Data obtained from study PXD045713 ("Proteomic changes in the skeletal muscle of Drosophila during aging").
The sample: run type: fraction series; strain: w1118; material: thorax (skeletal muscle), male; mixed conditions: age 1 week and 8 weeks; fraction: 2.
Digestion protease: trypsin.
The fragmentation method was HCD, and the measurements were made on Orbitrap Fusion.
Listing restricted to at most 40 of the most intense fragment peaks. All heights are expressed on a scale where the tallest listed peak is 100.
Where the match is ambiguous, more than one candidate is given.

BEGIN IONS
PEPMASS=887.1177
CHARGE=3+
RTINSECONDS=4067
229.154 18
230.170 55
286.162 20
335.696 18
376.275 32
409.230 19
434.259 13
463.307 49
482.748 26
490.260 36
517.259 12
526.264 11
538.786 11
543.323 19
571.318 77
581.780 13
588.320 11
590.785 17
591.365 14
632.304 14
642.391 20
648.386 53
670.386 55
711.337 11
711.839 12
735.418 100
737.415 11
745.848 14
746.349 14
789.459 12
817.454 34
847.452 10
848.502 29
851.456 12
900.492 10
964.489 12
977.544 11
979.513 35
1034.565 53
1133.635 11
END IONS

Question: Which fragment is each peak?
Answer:
y1 376.275
y2 463.307
y3 591.365
y4 648.386
y5 735.418
y6 848.502
y7 977.544
y8 1034.565
y9 1133.635
b2 434.259
b3 571.318
b3++ 286.162
b4 670.386
b4++ 335.696
b5 817.454
b5++ 409.230
b6 964.489
b6++ 482.748
b7++ 526.264
b8++ 590.785
b6-CH4SO 900.492
b7-H2O++ 517.259
b8-H2O++ 581.780
b9-H2O++ 632.304
b11-H2O++ 711.337
a3 543.323
a4 642.391
a5 789.459
whole tag 230.170
b11-H2O++ isotope 711.839

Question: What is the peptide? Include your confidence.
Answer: [TMT6plex]-FGHVFM[Oxidation]SETGTSVGEISGQSK[TMT6plex]
Match confidence: very high

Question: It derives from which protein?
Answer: Actin-interacting protein 1 (flr, Q9VU68), residues 133 to 153; the same sequence is also encoded elsewhere (other genes: 1).

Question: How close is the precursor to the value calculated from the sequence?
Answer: The theoretical value, m/z 887.1194, yields a relative error of -2.0 ppm.